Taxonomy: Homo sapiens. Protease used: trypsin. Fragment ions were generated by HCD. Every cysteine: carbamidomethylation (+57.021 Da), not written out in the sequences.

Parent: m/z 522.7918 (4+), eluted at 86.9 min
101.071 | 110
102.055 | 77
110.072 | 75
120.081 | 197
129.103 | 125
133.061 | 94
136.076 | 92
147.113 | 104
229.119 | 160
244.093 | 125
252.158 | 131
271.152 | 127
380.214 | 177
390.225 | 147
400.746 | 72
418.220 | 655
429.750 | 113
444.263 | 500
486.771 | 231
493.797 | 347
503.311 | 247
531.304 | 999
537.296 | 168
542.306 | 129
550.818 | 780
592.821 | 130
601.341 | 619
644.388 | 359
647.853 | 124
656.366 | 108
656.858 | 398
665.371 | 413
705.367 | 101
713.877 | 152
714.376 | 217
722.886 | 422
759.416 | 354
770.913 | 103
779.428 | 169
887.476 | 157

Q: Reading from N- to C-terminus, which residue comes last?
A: K = lysine.

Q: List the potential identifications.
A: RNFILDQTNVSAAAQRRK
Conf.: 99%
Also possible: none in contention

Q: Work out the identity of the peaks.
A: 531.304 [b4], 550.818 [y10++], 418.220 [b3], 601.341 [y11++], 444.263 [y8++], 722.886 [y13++], 665.371 [y12++], 656.858 [y12-NH3++], 644.388 [b5], 759.416 [b6], 493.797 [y9++], 503.311 [a4], 714.376 [y13-NH3++], 120.081 [imm F], 380.214 [b6++], 779.428 [y14++], 229.119 [LD internal], 887.476 [b7], 713.877 [y13-H2O++], 390.225 [a3], 542.306 [y10-NH3++], 271.152 [b2], 129.103 [y1-H2O], 244.093 [DQ internal], 101.071 [imm Q], 656.366 [y12-H2O++], 147.113 [y1], 770.913 [y14-NH3++], 400.746 [y7++]